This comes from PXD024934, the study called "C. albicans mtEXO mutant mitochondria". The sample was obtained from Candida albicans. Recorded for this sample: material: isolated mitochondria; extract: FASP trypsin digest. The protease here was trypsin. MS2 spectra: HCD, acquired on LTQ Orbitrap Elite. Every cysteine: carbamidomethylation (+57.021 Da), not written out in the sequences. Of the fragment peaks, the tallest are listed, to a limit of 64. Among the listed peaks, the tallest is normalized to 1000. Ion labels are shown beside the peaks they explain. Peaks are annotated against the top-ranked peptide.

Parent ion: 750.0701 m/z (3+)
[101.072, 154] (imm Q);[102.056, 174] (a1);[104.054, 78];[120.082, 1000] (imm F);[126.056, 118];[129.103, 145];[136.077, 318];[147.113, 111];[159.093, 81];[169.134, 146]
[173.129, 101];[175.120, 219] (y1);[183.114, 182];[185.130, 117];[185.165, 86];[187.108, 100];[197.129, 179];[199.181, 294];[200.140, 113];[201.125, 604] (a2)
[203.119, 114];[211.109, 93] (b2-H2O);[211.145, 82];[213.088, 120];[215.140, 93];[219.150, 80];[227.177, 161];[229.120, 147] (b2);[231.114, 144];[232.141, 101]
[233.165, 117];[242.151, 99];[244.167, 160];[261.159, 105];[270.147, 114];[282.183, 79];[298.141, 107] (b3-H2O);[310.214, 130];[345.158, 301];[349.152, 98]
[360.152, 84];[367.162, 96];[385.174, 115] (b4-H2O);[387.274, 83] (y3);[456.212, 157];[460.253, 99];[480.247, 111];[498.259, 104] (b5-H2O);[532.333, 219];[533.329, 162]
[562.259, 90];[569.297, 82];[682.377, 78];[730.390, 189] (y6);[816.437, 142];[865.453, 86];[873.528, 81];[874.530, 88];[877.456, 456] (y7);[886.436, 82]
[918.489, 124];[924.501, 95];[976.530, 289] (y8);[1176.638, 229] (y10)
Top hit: EVSSIVSELQSLVFNNDLVR, probability 0.90
Elemental formula: C98H162N26O34 | Monoisotopic mass: 2247.1747 Da | Precursor mass error: +6.1 ppm | Bonds covered: 7 of 19 | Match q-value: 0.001 | Protein: ferric-chelate reductase (NADPH) (CAALFM_C700430WA, A0A1D8PQM2) | Protein positions: 552-571 | Protein's organism: Candida albicans | Observed mass: 2247.188 Da